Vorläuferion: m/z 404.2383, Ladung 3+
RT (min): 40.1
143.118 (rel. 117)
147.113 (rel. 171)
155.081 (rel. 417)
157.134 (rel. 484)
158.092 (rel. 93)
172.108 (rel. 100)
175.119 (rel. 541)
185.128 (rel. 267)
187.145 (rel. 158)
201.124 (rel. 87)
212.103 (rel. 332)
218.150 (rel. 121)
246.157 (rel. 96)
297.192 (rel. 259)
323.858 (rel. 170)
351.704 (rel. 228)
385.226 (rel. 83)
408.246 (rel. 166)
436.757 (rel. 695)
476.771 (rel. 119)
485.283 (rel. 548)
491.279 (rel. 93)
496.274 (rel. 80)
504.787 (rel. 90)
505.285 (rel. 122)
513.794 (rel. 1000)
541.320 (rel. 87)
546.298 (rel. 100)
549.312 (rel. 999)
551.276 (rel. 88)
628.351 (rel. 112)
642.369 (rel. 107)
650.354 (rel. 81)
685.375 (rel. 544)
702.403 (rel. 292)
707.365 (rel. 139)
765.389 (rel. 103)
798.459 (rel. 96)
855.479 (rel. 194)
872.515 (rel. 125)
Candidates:
1. IAGPGLGSGVRAR, 0.99
Mods: none
Matched intensity: 81%
Cleavages seen: 8 of 12
From protein: Filamin B (FLNB, A0A5F5PVA4)
Stretches of unproven order: G7-R11
Fragment assignments:
143.118 (rel. 117) (none)
147.113 (rel. 171) (none)
155.081 (rel. 417) (int GP)
157.134 (rel. 484) (a2)
158.092 (rel. 93) (y1-17)
172.108 (rel. 100) (none)
175.119 (rel. 541) (y1)
185.128 (rel. 267) (b2)
187.145 (rel. 158) (none)
201.124 (rel. 87) (none)
212.103 (rel. 332) (int GPG)
218.150 (rel. 121) (none)
246.157 (rel. 96) (y2)
297.192 (rel. 259) (none)
323.858 (rel. 170) (y10(3+))
351.704 (rel. 228) (y7(2+))
385.226 (rel. 83) (none)
408.246 (rel. 166) (y8(2+))
436.757 (rel. 695) (y9(2+))
476.771 (rel. 119) (y10-17(2+))
485.283 (rel. 548) (y10(2+))
491.279 (rel. 93) (none)
496.274 (rel. 80) (none)
504.787 (rel. 90) (y11-18(2+))
505.285 (rel. 122) (y11-17(2+))
513.794 (rel. 1000) (y11(2+))
541.320 (rel. 87) (y5-17)
546.298 (rel. 100) (none)
549.312 (rel. 999) (y12(2+))
551.276 (rel. 88) (none)
628.351 (rel. 112) (y6-17)
642.369 (rel. 107) (none)
650.354 (rel. 81) (none)
685.375 (rel. 544) (y7-17)
702.403 (rel. 292) (y7)
707.365 (rel. 139) (none)
765.389 (rel. 103) (none)
798.459 (rel. 96) (y8-17)
855.479 (rel. 194) (y9-17)
872.515 (rel. 125) (y9)

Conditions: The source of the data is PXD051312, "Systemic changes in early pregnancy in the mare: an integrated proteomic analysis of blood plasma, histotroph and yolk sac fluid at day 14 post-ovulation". The material is from Equus caballus. The digesting enzyme was trypsin. Ions fragmented via HCD.